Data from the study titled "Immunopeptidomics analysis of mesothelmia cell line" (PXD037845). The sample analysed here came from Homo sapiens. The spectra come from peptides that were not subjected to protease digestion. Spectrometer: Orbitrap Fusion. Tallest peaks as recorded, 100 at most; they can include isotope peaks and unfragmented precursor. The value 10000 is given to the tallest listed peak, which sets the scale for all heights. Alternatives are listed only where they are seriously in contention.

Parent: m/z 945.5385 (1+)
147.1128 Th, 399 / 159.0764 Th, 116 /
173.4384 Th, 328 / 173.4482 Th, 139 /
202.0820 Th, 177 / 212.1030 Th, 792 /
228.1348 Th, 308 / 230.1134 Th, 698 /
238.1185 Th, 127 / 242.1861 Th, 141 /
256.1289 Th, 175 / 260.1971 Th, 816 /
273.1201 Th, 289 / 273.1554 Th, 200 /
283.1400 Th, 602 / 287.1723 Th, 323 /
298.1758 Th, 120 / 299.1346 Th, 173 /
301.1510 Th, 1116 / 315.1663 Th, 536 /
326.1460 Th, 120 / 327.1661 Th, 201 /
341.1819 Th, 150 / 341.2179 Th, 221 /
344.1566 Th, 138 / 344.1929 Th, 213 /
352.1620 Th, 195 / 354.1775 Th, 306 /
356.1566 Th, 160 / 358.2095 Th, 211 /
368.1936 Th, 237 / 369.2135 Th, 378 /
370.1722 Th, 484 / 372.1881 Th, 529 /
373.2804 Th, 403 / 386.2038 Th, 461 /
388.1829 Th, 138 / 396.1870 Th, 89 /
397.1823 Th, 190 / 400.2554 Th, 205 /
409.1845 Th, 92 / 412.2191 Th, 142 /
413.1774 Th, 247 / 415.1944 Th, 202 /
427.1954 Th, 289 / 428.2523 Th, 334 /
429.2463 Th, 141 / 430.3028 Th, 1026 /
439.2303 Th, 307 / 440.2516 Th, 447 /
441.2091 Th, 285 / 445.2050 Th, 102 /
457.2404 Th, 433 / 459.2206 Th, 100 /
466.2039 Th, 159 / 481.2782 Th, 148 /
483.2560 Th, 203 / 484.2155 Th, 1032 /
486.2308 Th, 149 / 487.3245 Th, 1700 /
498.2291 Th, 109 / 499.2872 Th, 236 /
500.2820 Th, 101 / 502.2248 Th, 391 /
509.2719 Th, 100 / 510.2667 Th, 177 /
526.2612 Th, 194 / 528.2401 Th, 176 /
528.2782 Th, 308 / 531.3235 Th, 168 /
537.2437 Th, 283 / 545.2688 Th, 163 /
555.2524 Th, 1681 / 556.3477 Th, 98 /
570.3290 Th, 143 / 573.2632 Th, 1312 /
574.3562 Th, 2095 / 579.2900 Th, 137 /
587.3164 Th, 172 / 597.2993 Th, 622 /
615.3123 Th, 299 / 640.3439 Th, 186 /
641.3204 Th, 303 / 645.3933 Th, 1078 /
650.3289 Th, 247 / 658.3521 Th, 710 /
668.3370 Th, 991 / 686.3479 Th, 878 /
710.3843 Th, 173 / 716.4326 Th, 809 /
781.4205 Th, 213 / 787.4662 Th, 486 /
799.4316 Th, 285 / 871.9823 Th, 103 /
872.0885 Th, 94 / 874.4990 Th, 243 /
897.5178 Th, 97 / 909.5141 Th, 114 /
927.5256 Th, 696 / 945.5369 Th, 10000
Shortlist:
- ASAAASGGLLK | 0.99
Formula: C40H72N12O14
Calculated monoisotopic mass: 944.5291 Da
Intensity explained: 67%
Cleavages seen: 10 of 10
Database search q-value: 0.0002
Organism: Homo sapiens
Precursor neutral mass: 944.531 Da
Stretches of unproven order: none
Explained peaks:
y1: 147.1128
b2: 159.0764
internal-SGG: 202.0820
internal-GGL: 228.1348
b3: 230.1134
y2-H2O: 242.1861
y2: 260.1971
internal-ASGG: 273.1201
a4: 273.1554
b4: 301.1510
internal-SGGL: 315.1663
internal-GGLL: 341.2179
a5: 344.1929
b5-H2O: 354.1775
b5: 372.1881
y3: 373.2804
y4: 430.3028
b6-H2O: 441.2091
b6: 459.2206
y5: 487.3245
b7-H2O: 498.2291
a8: 545.2688
b8-H2O: 555.2524
y6-H2O: 556.3477
b8: 573.2632
y6: 574.3562
y7: 645.3933
a9: 658.3521
b9-H2O: 668.3370
b9: 686.3479
y8: 716.4326
b10-H2O: 781.4205
y9: 787.4662
b10: 799.4316
y10: 874.4990
precursor-H2O: 927.5256
precursor: 945.5369